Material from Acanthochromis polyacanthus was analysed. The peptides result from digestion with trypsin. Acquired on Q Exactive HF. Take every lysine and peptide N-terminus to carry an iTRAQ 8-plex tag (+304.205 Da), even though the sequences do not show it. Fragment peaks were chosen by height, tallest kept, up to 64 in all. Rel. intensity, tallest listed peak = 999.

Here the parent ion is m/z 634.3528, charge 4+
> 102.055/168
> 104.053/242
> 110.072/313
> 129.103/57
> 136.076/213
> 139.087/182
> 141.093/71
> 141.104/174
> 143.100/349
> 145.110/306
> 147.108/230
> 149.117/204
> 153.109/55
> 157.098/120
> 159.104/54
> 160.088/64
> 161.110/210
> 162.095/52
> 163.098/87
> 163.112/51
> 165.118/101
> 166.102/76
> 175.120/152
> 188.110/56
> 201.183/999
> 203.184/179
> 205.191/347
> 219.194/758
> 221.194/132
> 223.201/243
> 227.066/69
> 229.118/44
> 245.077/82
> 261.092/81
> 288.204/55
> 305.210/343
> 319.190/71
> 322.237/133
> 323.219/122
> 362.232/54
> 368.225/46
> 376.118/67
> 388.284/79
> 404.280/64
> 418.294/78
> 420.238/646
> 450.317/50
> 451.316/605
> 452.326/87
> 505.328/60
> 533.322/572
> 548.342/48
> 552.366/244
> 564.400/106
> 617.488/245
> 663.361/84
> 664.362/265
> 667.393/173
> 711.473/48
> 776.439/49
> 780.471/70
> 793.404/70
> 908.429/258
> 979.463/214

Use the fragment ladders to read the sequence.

The precursor at m/z 634.3528 with charge 4+ has a neutral mass of 2533.382 Da.

y series, reading in from the C-terminus, initial value water plus a proton (19.018):
y1 451.316: +432.298 = K(+304.21)
y2 552.366: +101.050 = T
y3 667.393: +115.027 = D
y4 780.471: +113.078 = L/I
Difference between MH+ and the last y ion: 1753.92 = a gap (residues unknown)

Start at 1.007 (a proton) and follow the b series from the N-terminus:
b1 420.238: +419.231 = D with the terminal +304.21
b2 533.322: +113.084 = L/I
b3 664.362: +131.040 = M
b4 793.404: +129.042 = E
b5 908.429: +115.025 = D
b6 979.463: +71.034 = A

Across the two ladders, b 979.463 to the complement of y 780.471: 775.46 = a gap (residues unknown)

Reading, N- to C-terminus: DLMEDA<775.46>LDTK (unresolved stretches are given as masses). I and L are not distinguished.

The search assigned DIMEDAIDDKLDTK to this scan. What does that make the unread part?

IDDK[+304.2054] accounts for the 775.46 gap (calc. 775.438).
The whole peptide comes to 2533.371 Da, against 2533.382 measured.

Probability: 0.90
Ions assigned: b1 (420.238), y1 (451.316), b2 (533.322), cleaved tag (305.210), b3 (664.362), b5 (908.429), y2 (552.366), imm M (104.053), b6 (979.463), y3 (667.393), imm E (102.055), DDK internal (663.361), b4 (793.404), y4 (780.471), MED internal (376.118), a2 (505.328), IDDK internal (776.439)